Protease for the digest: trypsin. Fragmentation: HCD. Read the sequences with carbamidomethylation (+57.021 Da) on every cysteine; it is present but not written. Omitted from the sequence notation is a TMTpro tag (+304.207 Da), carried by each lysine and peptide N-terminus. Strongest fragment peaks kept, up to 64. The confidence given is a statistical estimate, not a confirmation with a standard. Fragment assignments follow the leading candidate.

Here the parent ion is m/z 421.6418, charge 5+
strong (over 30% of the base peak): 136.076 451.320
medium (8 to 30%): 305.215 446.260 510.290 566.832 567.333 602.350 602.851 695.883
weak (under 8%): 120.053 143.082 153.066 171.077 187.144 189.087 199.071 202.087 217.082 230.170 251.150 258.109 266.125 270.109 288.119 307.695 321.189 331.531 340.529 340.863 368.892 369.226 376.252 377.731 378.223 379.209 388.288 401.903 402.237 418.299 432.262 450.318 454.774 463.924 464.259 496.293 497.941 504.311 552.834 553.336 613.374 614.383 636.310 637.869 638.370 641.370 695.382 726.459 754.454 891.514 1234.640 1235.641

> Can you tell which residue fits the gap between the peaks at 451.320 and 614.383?
The gap equals 163.063 and corresponds to tyrosine (Y), which has a residue mass of 163.063.

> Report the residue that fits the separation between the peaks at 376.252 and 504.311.
The spacing comes out at 128.059. That corresponds to glutamine (Q), residue mass 128.059.

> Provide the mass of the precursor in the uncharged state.
Neutral mass: 2103.173 Da; formula: (m/z − 1.00728) × 5.

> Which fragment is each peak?
451.320 y1 +K, 614.383 y2 +Y, 307.695 y2(2+), 376.252 b1 +A, 504.311 b2 +Q, 641.370 b3 +H, 321.189 b3(2+), 754.454 b4 +L, 377.731 b4(2+), 891.514 b5 +H, 446.260 b5(2+), 510.290 b6(2+) +Q, 340.529 b6(3+), 566.832 b7(2+) +L, 378.223 b7(3+), 602.350 b8(2+) +A, 401.903 b8(3+), 637.869 b9(2+) +A, 695.382 b10(2+) +D, 463.924 b10(3+), 613.374 a3, 726.459 a4, 143.082 internal AA, 189.087 internal DT-28, 199.071 internal DT-18, 217.082 internal DT, 251.150 internal HL, 258.109 internal AAD, 266.125 internal QH, 270.109 internal ADT-18, 288.119 internal ADT, 379.209 internal QHL, 136.076 immonium Y, 305.215 whole tag, 340.863 b6(3+)+i, 402.237 b8(3+)+i, 567.333 b7(2+)+i, 638.370 b9(2+)+i

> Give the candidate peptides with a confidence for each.
  AQHLHQLAADTYK (confident)

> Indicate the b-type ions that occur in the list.
b1, b2, b3, b4, b5, b6, b7, b8, b9 and b10.

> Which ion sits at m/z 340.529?
m/z 340.529: b6(3+), the first 6 residues (AQHLHQ), charge 3+.

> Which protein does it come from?
Somatotropin (Gh1, P06880), residues 43 to 55 (other genes whose proteins hold it: 1).